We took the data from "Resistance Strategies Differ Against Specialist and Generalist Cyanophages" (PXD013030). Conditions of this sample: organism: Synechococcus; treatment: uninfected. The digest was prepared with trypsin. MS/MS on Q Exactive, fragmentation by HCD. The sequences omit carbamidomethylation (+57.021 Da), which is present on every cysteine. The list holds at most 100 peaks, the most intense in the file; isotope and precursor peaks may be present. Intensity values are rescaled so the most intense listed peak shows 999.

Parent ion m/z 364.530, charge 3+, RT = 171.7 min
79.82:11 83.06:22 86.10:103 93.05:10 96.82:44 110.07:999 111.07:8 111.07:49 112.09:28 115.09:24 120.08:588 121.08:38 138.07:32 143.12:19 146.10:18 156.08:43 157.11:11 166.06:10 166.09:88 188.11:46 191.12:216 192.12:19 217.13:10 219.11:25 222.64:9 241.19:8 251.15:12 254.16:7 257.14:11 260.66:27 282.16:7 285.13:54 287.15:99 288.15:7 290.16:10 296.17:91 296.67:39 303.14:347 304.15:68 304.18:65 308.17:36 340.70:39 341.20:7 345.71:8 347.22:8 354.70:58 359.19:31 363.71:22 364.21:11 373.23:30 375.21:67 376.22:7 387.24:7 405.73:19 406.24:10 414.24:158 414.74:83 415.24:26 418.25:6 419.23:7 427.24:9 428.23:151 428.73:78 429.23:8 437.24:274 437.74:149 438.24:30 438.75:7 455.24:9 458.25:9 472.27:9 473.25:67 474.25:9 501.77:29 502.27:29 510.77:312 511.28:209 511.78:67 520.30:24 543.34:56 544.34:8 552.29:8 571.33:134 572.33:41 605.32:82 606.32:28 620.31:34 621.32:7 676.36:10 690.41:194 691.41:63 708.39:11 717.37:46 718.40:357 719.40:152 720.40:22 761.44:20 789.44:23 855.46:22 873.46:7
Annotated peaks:
166.09: y(1) +F
303.14: y(2) +H
473.25: y(4) +GI
620.31: y(5) +F
717.37: y(6) +P
359.19: y(6)^2
873.46: y(7) +R
437.24: y(7)^2
510.77: y(8)^2 +F
219.11: b(2) +AF
375.21: b(3) +R
188.11: b(3)^2
472.27: b(4) +P
676.36: b(6) +FG
789.44: b(7) +I
285.13: y(2)-H2O
455.24: b(4)-NH3
191.12: a(2)
347.22: a(3)
761.44: a(7)
251.15: internal-IH
254.16: internal-RP
304.18: internal-FR
308.17: internal-GIH
458.25: internal-RPFG
552.29: internal-PFGIH
86.10: Imm-L/I
110.07: Imm-H
112.09: Imm-R-NH3
120.08: Imm-F
111.07: Imm-H M+1
121.08: Imm-F M+1
192.12: a(2) M+1
304.15: y(2) M+1
376.22: b(3) M+1
437.74: y(7)^2 M+1
438.24: y(7)^2 M+2
438.75: y(7)^2 M+3
474.25: y(4) M+1
511.28: y(8)^2 M+1
511.78: y(8)^2 M+2
621.32: y(5) M+1
Sequence: AFRPFGIHF
How sure: confident, 99%
Could also be: none in contention
Mods: none; Formula: C55H74N14O10; Explained intensity: 62%; Bonds covered: 8 of 8; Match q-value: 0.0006; Measured neutral mass: 1090.568 Da; Peptide ends: one end was not made by the enzyme